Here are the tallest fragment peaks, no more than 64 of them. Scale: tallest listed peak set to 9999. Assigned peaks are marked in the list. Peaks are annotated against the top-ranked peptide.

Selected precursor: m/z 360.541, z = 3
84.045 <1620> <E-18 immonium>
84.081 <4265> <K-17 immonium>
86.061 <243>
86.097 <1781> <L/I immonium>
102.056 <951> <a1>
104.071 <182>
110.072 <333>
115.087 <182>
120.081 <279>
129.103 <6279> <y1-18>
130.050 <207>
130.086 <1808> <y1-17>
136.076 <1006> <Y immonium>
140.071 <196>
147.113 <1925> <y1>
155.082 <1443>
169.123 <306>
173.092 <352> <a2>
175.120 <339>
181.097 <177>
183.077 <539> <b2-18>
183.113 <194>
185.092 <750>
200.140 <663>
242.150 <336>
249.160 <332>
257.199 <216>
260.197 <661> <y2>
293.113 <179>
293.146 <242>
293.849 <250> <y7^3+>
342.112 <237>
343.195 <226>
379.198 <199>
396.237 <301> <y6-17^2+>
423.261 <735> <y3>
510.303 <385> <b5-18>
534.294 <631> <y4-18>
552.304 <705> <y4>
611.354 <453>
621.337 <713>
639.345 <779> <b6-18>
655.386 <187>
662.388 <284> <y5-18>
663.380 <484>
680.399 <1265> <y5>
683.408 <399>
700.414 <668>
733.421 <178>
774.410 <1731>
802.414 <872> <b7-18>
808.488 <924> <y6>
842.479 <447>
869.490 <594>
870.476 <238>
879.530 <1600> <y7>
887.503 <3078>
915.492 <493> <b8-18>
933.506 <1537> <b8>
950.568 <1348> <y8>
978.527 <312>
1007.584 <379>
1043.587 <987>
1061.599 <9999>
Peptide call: EAAKKEYLK, probability 99%
Chemical formula: C49H82N12O15
Explained intensity: 54%
Bonds covered: 8 of 8
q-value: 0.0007

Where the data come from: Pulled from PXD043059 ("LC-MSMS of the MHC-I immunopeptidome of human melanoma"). Sample source (organism): Homo sapiens. Conditions of this sample: extract: MHC class I immunoprecipitated peptides. No protease was added before measurement. Mass spectrometer used: orbitrap.